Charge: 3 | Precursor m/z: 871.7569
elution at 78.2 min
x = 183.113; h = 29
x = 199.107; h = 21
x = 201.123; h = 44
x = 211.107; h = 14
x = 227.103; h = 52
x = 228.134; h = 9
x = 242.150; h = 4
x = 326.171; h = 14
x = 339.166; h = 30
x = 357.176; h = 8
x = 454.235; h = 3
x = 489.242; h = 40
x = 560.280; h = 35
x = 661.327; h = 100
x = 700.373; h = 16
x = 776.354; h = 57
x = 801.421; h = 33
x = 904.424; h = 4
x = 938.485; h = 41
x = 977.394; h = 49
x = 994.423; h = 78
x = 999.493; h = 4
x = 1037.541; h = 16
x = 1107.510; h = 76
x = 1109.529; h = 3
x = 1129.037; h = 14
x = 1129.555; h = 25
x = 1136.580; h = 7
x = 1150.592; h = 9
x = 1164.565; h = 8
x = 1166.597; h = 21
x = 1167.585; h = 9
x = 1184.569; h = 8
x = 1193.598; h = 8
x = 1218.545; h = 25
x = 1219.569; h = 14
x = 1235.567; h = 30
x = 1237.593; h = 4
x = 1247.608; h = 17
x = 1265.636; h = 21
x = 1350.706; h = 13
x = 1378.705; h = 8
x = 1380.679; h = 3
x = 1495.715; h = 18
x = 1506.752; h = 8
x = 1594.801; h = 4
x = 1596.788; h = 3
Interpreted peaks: 489.242 y4, 560.280 y5 +A, 661.327 y6 +T, 776.354 y7 +D, 994.423 y8 +W[+31.9898], 1107.510 y9 +I, 1235.567 y10 +Q, 1596.788 y13 +FTL, 1129.037 y18^2, 357.176 b3 +EVQ, 904.424 b7, 1164.565 b9 +LF, 1265.636 b10 +T, 1378.705 b11 +L, 1506.752 b12 +Q, 977.394 y8-17, 1218.545 y10-17, 1184.569 y19-17^2, 211.107 b2-18, 339.166 b3-18, 999.493 b8-18, 1247.608 b10-18, 801.421 b13-18^2, 201.123 a2, 1136.580 a9, 1350.706 a11, 228.134 internal-VQ, 242.150 internal-LQ
Assignment: EVQFEDRLFTLQIW[+31.9898]DTAGQER 0.90
Modifications: dioxidation on W14 | Bond coverage: 12 of 20 | Precursor neutral mass: 2612.249 Da | Order not fixed by the main ion series: E1-Q3, F4-R7, G18-R21

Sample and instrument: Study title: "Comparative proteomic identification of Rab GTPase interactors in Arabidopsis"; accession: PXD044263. Organism(s): Arabidopsis thaliana. The sample: strain: Col-0; material: roots; treatment: naphthyl acetic acid; dose: 5 µM; time: 3 days after treatment (17 days growth); medium: 0.3x Murashige and Skoog, 1% sucrose, liquid; extract: anti-GFP co-immunoprecipitation of crosslinked microsomes. Digestion was done with trypsin. Acquisition instrument: Q Exactive.